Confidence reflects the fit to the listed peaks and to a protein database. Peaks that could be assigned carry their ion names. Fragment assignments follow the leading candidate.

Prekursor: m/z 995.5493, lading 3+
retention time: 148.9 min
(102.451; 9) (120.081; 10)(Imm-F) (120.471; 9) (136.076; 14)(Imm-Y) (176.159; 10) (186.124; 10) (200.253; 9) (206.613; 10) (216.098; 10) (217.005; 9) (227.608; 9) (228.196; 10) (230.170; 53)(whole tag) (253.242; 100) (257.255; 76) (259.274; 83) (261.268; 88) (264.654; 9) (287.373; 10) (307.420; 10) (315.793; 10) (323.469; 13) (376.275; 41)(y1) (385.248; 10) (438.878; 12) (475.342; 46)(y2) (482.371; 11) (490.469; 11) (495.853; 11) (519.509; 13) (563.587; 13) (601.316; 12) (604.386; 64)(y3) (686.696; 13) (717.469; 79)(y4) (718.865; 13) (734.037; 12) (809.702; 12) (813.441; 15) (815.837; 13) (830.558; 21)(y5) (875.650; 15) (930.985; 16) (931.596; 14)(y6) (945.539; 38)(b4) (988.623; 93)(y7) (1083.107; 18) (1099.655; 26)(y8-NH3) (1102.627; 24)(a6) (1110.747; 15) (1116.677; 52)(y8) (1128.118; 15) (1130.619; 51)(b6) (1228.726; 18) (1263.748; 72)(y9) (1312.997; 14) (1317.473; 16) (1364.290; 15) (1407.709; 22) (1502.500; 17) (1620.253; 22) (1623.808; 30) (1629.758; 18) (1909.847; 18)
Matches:
- (tmt)-K(tmt)NEDGQYNTNVFQGTILEVK(tmt) (99%)
Mods: a TMT 6/10/11-plex tag on the N-terminus, a TMT 6/10/11-plex tag on K1 and a TMT 6/10/11-plex tag on K20
Formula: C124[13C]12H217N30[15N]3O41
Error: +1.3 ppm
Intensity explained: 43%
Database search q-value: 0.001
Protein: Uncharacterized protein (MGAL_10B090252, A0A8B6CXJ4)
Position in protein: 37-56
Residues the ladder does not order: K1-D4, G5-Q6, Y7-V11

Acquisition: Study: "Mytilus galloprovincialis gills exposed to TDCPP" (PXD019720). The analysed material came from Mytilus galloprovincialis. The sample: run type: fraction series; material: gills; mixed conditions: control, solvent control (acetone) and TDCPP 10 µg/L at 7 and 28 days; extract: high pH reversed-phase peptide fraction; fraction: fraction 6. Digested with trypsin. MS instrument: LTQ Orbitrap Elite.